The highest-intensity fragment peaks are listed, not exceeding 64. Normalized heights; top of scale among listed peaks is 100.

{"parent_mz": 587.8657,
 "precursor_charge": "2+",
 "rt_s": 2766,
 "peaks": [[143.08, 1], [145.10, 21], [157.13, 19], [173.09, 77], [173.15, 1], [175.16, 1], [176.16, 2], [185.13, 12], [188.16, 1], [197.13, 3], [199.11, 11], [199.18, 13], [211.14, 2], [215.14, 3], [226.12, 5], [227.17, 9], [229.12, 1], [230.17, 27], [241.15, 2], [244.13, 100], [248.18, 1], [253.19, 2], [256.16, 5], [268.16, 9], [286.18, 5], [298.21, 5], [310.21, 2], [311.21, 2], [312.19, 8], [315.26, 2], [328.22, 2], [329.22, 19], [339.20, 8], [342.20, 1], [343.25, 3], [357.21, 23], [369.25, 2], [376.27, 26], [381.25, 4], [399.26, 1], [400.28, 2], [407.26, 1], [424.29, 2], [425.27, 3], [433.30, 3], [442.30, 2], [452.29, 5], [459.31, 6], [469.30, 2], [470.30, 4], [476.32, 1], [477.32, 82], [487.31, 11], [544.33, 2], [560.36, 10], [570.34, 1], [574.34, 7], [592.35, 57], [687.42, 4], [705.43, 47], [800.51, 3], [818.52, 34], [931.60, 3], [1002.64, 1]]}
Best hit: TAAILLDTK(tmt) (99%)
PTMs: a TMT 6/10/11-plex tag on K9; Calculated mass: 1173.7172 Da; Explained intensity: 86%; Backbone bonds with an ion: 7 of 8; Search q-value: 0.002; Measured neutral mass: 1173.717 Da; Residues whose order the peaks leave open: T1-A2
Ion assignments: b3 at 244.13 | y2 at 477.32 | b2 at 173.09 | y3 at 592.35 | y4 at 705.43 | y5 at 818.52 | tag ion at 230.17 | y1 at 376.27 | b4 at 357.21 | a2 at 145.10 | a4 at 329.22 | int AI-CO at 157.13 | int IL-CO at 199.18 | int AI at 185.13 | int IL at 227.17 | b4-H2O at 339.20 | y3-H2O at 574.34 | y2-H2O at 459.31 | int AAI at 256.16 | int AIL at 298.21 | b5-H2O at 452.29 | b3-H2O at 226.12 | y4-H2O at 687.42 | b5 at 470.30 | y5-H2O at 800.51 | y6 at 931.60 | a5 at 442.30 | int AAIL at 369.25 | int LLD at 342.20 | int LD at 229.12 | int AA at 143.08 | y7 at 1002.64

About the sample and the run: Proteins were proteolysed with trypsin.